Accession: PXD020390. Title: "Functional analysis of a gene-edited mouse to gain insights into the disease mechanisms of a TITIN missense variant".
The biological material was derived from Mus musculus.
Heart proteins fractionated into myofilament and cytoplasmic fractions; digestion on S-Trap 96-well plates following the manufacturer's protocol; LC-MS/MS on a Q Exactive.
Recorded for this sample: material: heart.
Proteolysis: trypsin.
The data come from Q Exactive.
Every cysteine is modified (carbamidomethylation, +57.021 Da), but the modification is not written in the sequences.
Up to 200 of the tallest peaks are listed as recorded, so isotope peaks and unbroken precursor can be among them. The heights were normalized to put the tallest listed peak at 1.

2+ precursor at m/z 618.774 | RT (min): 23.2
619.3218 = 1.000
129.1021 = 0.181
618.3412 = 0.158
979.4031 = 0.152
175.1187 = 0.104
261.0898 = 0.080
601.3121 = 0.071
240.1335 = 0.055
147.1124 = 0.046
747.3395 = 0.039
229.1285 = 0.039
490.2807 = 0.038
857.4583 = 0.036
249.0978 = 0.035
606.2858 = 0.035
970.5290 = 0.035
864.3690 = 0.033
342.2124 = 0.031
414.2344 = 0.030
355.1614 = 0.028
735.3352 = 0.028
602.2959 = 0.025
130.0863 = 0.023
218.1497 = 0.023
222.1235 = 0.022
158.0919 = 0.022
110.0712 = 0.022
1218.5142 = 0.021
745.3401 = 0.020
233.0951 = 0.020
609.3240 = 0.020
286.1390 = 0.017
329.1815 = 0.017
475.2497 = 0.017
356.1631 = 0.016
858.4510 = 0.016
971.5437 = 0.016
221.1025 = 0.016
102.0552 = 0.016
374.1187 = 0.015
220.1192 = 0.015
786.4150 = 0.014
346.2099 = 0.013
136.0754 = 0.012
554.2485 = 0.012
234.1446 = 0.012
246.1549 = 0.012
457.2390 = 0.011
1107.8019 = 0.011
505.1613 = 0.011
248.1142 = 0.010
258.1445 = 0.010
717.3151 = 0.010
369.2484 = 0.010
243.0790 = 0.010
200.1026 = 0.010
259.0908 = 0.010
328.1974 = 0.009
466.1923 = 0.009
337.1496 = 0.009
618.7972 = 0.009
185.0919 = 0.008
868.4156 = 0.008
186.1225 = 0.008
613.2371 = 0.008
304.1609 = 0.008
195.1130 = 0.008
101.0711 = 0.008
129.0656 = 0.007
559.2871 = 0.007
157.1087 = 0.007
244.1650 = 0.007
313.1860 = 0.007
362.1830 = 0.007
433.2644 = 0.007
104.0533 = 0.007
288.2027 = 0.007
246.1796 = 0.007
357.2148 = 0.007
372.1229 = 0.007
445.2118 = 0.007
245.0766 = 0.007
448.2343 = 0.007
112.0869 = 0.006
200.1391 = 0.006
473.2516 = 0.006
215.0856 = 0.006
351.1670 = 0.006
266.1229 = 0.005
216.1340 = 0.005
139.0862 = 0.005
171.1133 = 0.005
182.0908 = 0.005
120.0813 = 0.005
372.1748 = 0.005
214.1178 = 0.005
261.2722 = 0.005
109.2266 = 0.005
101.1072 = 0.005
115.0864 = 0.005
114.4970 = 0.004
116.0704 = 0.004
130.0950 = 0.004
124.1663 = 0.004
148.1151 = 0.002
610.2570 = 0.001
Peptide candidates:
  EKDEEMEQAK (almost certain, 99%)
Elemental formula: C49H81N13O22S
Theoretical neutral mass: 1235.5340 Da
Share of listed intensity explained: 25%
Backbone bonds with an ion: 9 of 9
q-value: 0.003
Specificity: one end was not made by the enzyme
Residues the ladder does not order: none
Annotation: 101.0711 [Q immonium] | 101.1072 [K immonium] | 102.0552 [a1] | 104.0533 [M immonium] | 129.1021 [y1-H2O] | 130.0863 [y1-NH3] | 147.1124 [y1] | 148.1151 [y1 M+1] | 200.1391 [y2-H2O] | 218.1497 [y2] | 240.1335 [b2-H2O] | 258.1445 [b2] | 328.1974 [y3-H2O] | 329.1815 [y3-NH3] | 346.2099 [y3] | 355.1614 [b3-H2O] | 374.1187 [int(DEE)] | 457.2390 [y4-H2O] | 475.2497 [y4] | 505.1613 [int(DEEM)] | 554.2485 [y9++] | 606.2858 [y5] | 610.2570 [precursor-NH3++] | 613.2371 [b5-H2O] | 717.3151 [y6-H2O] | 735.3352 [y6] | 864.3690 [y7] | 979.4031 [y8]